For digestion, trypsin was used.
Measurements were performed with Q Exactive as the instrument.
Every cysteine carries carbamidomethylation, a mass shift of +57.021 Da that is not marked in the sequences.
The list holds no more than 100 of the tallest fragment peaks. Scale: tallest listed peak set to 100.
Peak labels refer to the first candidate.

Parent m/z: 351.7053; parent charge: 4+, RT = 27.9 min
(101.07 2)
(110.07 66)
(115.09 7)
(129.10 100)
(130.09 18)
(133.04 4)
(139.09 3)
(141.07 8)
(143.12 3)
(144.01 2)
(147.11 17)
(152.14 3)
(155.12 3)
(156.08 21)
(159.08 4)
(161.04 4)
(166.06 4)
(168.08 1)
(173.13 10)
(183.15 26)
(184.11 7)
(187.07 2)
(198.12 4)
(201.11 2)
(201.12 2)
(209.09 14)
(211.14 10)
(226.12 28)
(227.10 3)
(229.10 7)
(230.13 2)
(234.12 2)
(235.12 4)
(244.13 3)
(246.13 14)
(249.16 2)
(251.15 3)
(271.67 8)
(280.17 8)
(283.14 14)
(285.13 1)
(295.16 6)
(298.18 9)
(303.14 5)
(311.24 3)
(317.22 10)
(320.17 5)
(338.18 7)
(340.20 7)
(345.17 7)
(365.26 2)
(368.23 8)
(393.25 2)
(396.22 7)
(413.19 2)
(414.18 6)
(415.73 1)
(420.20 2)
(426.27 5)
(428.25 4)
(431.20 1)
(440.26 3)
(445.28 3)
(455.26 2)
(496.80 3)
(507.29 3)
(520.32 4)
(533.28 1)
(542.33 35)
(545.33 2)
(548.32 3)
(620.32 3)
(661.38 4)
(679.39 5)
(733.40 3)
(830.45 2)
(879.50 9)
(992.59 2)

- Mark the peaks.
  101.07 is Q immonium, 110.07 is H immonium, 129.10 is y1-18, 130.09 is y1-17, 147.11 is y1, 159.08 is a2, 187.07 is b2, 271.67 is y5^2+, 280.17 is int. PLS-18, 283.14 is int. PQG, 298.18 is int. PLS, 317.22 is y3, 320.17 is int. SIH-18, 338.18 is int. SIH, 340.20 is y6^2+, 396.22 is int. PQGI, 420.20 is int. HPQG, 426.27 is int. KPLS, 428.25 is y4-17, 440.26 is y8^2+, 445.28 is y4, 496.80 is y9^2+, 507.29 is b5-18, 542.33 is y5, 545.33 is y10^2+, 548.32 is int. PLSIH, 679.39 is y6, 879.50 is y8, 992.59 is y9

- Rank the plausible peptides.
  ADKPLSIHPQGIK (0.99)

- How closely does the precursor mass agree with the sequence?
  Theoretical m/z 351.7056; mass error -0.8 ppm.

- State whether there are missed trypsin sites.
  No missed sites.

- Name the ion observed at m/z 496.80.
  That peak, m/z 496.80, is y9^2+: the last 9 residues (LSIHPQGIK), charge 2+.